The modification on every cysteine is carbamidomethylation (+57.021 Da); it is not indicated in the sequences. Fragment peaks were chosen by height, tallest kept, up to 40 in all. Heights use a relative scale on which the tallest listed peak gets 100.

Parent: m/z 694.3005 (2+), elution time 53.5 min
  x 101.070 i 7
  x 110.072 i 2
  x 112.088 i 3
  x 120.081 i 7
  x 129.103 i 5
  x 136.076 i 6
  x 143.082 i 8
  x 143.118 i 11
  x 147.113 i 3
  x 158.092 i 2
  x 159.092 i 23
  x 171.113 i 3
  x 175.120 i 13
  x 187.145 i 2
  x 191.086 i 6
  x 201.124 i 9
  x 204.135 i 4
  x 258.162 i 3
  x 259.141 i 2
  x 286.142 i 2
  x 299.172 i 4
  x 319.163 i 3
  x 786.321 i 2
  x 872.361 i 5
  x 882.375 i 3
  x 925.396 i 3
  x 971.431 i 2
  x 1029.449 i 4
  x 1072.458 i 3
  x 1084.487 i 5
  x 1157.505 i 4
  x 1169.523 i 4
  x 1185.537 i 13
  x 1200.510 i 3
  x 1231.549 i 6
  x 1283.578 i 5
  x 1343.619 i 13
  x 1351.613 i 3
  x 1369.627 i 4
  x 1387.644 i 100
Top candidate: SMNMTFLDEN(+0.98)GK [toss-up]
Neutral mass: 1386.586 Da
Annotation:
- 120.081: imm. F
- 129.103: y1-H2O+
- 147.113: y1+
- 191.086: a2+
- 204.135: y2+
- 319.163: y3+
- 1169.523: y10+

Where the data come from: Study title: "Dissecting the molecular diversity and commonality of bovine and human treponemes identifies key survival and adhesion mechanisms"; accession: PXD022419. Experimental condition: material: cell pellet. Digested with trypsin. What were the spectra measured on? Q Exactive.